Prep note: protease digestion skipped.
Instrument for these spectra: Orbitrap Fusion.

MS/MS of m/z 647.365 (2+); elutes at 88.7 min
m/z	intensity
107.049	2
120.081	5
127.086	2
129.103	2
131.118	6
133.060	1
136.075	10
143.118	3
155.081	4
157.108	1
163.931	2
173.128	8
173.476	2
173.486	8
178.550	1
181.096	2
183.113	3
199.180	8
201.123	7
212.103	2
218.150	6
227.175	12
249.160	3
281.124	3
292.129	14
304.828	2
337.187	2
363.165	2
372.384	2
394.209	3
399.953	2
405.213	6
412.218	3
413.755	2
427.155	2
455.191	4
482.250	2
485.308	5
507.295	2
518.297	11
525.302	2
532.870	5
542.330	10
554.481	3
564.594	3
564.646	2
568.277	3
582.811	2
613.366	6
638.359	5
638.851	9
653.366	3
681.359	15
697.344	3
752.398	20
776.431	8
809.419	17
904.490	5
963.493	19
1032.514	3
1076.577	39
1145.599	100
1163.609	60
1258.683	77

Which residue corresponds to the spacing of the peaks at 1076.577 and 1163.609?
It works out to 87.032, which fits serine (S) (residue mass 87.032).

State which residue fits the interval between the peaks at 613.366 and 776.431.
Measured gap 163.065 versus residue mass 163.063: a match to tyrosine (Y).

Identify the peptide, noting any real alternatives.
ILYQYAGPGLSL-[-0.9840] (0.99)

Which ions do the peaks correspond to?
131.118 = y1; 218.150 = y2; 485.308 = y5; 542.330 = y6; 613.366 = y7; 776.431 = y8; 904.490 = y9; 227.175 = b2; 518.297 = b4; 681.359 = b5; 752.398 = b6; 809.419 = b7; 963.493 = b9; 1076.577 = b10; 1163.609 = b11; 1145.599 = b11-H2O; 199.180 = a2; 653.366 = a5; 638.359 = prec-H2O^2+; 638.851 = prec-NH3^2+; 127.086 = int(GP-CO); 155.081 = int(GP); 173.128 = int(LS-CO); 183.113 = int(LS-H2O); 201.123 = int(LS); 212.103 = int(GPG); 292.129 = int(YQ); 363.165 = int(QYA); 405.213 = int(LYQ); 455.191 = int(YQY); 568.277 = int(LYQY); 136.075 = immonium Y

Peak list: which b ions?
b2, b4, b5, b6, b7, b9, b10 and b11.

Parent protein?
Heparan-sulfate 6-O-sulfotransferase 1 (HS6ST1, O60243), residues 31 to 42.

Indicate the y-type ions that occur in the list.
y1, y2, y5, y6, y7, y8 and y9.

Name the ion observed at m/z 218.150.
The peak at m/z 218.150 comes from y2, that is, the last 2 residues (SL), charge 1+.